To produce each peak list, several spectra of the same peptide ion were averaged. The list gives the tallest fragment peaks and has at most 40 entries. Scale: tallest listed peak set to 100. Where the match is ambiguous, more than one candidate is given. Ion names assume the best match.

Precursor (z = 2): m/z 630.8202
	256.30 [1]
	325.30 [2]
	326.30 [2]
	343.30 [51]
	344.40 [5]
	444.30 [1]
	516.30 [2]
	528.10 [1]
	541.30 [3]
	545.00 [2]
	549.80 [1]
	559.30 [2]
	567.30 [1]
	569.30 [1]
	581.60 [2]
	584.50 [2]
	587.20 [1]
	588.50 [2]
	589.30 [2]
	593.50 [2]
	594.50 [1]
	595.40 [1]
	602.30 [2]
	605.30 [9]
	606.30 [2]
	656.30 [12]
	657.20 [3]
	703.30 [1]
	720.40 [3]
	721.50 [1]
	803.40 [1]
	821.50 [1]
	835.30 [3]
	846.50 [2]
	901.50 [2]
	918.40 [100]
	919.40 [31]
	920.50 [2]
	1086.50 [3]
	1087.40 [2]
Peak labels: y3-H2O 325.30; y3 343.30; b5 541.30; y10^2+ 602.30; y5 605.30; y5 isotope 606.30; b6 656.30; b6 isotope 657.20; y6 720.40; y6 isotope 721.50; b7 803.40; y7 835.30; b8 918.40; b8 isotope 919.40
Suggested sequence: GVIRDDFDPAR
Certainty: 99%
Calculated mass: 1259.6258 Da | Intensity explained: 84% | Taxon: Escherichia coli

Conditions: The sample was obtained from Escherichia coli. The spectra were recorded with CID fragmentation. Fragment tolerance: 0.5 m/z.